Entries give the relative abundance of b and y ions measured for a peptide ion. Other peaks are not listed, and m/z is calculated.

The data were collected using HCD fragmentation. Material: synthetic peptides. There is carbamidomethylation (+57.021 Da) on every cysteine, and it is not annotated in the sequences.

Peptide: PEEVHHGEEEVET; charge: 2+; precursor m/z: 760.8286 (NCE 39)
```
[120.066,57] y1
[227.103,89] b2
[249.108,8] y2
[356.145,81] b3
[365.169,9] b6^2
[393.680,16] b7^2
[455.214,35] b4
[458.201,68] b8^2
[465.196,6] y8^2
[477.219,5] y4
[522.723,95] b9^2
[587.244,100] b10^2
[592.273,66] b5
[636.778,5] b11^2
[729.331,51] b6
[786.353,15] b7
[792.326,3] y7
[915.396,24] b8
[929.385,18] y8
[1044.438,35] b9
[1066.444,3] y9
[1173.481,61] b10
[1272.549,6] b11
[1401.592,1] b12
```

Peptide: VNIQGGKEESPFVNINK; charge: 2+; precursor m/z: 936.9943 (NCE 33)
```
[147.113,9] y1
[214.119,100] b2
[261.156,48] y2
[327.203,29] b3
[374.240,19] y3
[455.261,8] b4
[488.283,41] y4
[512.283,3] b5
[521.762,3] b10^2
[569.304,1] b6
[570.288,5] b11^2
[587.351,12] y5
[643.822,9] b12^2
[693.357,3] b13^2
[697.399,3] b7
[709.867,5] y13^2
[734.420,4] y6
[750.378,3] b14^2
[773.897,7] y14^2
[806.920,2] b15^2
[826.442,8] b8
[830.439,13] y15^2
[831.472,26] y7
[887.460,7] y16^2
[918.504,16] y8
[955.484,9] b9
[1042.516,17] b10
[1047.547,11] y9
[1176.589,15] y10
[1286.638,13] b12
[1304.684,5] y11
[1361.706,7] y12
[1385.706,6] b13
[1418.727,26] y13
[1499.749,6] b14
[1546.786,4] y14
[1612.833,1] b15
```

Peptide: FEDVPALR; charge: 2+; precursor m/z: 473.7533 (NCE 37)
```
[175.119,36] y1
[228.650,6] y4^2
[277.118,28] b2
[288.203,4] y2
[359.240,7] y3
[392.145,37] b3
[456.293,100] y4
[555.361,61] y5
[670.388,58] y6
[799.431,16] y7
```